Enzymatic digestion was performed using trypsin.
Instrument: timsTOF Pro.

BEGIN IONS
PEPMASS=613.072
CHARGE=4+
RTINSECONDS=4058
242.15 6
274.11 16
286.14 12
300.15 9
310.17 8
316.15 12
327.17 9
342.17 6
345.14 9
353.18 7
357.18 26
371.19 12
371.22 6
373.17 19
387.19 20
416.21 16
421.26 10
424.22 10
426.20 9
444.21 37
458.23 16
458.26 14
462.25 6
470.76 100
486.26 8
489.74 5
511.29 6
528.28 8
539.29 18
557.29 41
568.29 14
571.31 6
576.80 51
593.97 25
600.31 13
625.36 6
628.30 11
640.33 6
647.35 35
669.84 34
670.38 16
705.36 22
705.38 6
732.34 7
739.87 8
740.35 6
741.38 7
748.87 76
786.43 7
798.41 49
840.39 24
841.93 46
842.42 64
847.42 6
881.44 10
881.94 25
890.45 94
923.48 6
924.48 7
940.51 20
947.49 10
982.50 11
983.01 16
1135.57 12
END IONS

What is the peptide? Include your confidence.
LSDAVAIPSVSAWPDHRPEVFR
Estimated probability: 0.99

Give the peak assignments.
421.26 -> y3; 647.35 -> y5; 940.51 -> y7; 470.76 -> y7^2; 528.28 -> y8^2; 576.80 -> y9^2; 669.84 -> y10^2; 705.36 -> y11^2; 748.87 -> y12^2; 798.41 -> y13^2; 841.93 -> y14^2; 890.45 -> y15^2; 593.97 -> y15^3; 982.50 -> y17^2; 316.15 -> b3; 387.19 -> b4; 486.26 -> b5; 557.29 -> b6; 670.38 -> b7; 786.43 -> y6-17; 923.48 -> y7-17; 462.25 -> y7-17^2; 1135.57 -> y9-17; 568.29 -> y9-17^2; 739.87 -> y12-18^2; 740.35 -> y12-17^2; 881.44 -> y15-18^2; 881.94 -> y15-17^2; 539.29 -> b6-18; 458.26 -> a5; 242.15 -> int AVA; 274.11 -> int SDA; 286.14 -> int DAV; 357.18 -> int DAVA; 371.19 -> int PSVS; 373.17 -> int SDAV; 732.34 -> int PDHRPE; 842.42 -> y14^2 isotope; 983.01 -> y17^2 isotope

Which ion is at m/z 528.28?
m/z 528.28 represents y8^2, namely the last 8 residues (DHRPEVFR), charge 2+.

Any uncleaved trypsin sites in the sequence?
No.